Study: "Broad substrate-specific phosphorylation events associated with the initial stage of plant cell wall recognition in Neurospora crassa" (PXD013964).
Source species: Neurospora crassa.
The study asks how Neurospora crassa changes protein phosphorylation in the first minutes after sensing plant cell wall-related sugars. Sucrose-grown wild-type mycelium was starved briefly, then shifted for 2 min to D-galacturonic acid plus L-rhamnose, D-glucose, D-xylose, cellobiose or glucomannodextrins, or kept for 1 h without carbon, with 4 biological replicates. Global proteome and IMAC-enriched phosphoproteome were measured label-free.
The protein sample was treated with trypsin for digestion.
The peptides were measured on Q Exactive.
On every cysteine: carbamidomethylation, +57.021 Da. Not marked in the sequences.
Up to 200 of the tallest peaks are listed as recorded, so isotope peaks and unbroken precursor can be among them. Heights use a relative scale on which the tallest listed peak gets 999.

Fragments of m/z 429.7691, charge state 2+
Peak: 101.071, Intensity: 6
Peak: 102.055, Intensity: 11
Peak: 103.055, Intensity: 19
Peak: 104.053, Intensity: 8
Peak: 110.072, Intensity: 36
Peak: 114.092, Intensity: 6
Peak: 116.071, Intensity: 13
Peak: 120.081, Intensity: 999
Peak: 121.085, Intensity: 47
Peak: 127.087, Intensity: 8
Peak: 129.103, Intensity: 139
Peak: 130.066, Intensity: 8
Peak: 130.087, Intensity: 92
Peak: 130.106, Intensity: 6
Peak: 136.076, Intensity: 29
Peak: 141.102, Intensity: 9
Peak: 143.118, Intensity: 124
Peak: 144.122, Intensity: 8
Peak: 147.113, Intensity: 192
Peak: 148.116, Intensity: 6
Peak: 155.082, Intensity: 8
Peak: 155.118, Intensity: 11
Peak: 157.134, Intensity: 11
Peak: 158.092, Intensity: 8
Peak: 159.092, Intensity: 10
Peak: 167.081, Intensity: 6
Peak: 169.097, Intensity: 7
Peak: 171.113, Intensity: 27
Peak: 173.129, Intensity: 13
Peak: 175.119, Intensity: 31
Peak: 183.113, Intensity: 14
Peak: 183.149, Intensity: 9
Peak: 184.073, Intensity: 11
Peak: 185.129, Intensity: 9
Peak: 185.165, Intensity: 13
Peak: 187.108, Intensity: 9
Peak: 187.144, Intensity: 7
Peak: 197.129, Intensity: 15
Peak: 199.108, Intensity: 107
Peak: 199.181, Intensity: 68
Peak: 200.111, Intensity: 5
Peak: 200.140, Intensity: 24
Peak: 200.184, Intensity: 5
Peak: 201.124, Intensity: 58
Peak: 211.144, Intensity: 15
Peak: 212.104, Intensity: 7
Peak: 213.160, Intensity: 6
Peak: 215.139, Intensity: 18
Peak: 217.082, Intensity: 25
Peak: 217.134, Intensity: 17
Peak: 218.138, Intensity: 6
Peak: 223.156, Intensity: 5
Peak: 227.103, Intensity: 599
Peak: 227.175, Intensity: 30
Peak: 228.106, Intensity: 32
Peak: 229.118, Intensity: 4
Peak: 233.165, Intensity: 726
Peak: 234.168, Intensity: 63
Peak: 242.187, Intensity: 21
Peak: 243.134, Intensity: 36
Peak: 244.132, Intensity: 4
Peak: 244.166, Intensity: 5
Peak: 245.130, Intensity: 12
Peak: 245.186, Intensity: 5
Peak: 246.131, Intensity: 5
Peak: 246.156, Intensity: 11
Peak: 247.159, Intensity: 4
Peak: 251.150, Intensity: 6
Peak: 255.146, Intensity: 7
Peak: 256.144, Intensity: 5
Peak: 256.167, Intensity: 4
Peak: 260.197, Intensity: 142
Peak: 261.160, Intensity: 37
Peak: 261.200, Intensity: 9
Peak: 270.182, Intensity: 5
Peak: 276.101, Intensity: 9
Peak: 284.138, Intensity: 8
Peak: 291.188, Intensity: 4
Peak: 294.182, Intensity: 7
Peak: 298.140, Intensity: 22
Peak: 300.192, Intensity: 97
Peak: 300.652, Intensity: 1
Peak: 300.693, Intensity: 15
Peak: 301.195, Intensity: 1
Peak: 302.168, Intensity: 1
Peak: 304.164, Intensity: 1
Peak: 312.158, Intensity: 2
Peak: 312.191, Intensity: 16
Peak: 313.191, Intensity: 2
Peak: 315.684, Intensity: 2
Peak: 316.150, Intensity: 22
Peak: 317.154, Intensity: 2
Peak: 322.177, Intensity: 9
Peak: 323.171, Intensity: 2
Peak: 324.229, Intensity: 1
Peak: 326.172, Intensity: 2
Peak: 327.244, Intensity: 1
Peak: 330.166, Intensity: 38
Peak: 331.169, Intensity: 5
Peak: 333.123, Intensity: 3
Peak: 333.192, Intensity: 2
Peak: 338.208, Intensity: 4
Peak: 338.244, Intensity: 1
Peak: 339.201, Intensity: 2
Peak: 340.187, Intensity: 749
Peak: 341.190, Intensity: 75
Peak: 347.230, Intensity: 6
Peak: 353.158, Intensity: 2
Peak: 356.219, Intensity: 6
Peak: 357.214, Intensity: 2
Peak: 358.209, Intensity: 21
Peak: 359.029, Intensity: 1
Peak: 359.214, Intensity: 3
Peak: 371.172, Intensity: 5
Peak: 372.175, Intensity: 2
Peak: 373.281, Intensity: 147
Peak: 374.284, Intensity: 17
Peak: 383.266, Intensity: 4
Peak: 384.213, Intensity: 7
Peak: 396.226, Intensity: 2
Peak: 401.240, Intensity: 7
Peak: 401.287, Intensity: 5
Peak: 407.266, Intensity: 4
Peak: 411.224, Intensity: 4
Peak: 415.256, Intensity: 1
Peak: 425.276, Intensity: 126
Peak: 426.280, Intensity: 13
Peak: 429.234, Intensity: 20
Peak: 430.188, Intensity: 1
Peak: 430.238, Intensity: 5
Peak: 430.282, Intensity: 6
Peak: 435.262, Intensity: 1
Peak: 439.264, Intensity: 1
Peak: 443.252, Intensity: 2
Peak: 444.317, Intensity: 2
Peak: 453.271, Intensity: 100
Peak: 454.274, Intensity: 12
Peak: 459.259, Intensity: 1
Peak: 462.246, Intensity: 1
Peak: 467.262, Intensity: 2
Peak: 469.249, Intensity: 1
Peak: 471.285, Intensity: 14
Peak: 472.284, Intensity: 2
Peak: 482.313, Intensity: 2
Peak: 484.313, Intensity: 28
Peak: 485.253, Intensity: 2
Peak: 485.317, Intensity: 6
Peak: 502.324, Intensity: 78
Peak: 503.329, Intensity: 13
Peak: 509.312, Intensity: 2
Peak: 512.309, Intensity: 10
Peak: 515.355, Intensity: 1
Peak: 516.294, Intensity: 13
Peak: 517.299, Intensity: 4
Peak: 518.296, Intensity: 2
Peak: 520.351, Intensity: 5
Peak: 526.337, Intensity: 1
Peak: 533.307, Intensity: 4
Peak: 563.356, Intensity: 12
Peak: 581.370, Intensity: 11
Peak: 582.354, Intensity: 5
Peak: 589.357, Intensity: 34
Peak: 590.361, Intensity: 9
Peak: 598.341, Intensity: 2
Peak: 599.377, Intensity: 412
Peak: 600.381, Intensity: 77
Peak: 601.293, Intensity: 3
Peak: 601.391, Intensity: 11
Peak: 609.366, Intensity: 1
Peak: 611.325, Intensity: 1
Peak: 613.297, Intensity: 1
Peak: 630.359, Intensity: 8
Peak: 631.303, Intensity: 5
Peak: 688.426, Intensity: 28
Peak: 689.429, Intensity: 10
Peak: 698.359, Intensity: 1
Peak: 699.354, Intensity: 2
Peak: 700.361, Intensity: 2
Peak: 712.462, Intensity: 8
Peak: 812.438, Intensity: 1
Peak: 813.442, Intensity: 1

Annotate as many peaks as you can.
147.113 y1, 260.197 y2, 373.281 y3, 502.324 y4, 589.357 y5, 688.426 y6, 171.113 b2, 270.182 b3, 357.214 b4, 129.103 y1-H2O, 130.087 y1-NH3, 484.313 y4-H2O, 339.201 b4-H2O, 143.118 a2, 242.187 a3, 102.055 Imm-E, 130.106 y1-H2O+i, 144.122 a2+i, 148.116 y1+i, 261.200 y2+i, 374.284 y3+i, 485.317 y4-H2O+i, 503.329 y4+i, 590.361 y5+i, 689.429 y6+i

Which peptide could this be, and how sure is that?
GLVSELIK, 0.99

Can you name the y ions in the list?
y1, y2, y3, y4, y5 and y6.

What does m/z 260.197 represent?
The m/z 260.197 peak is y2, meaning the last 2 residues (IK), charge 1+.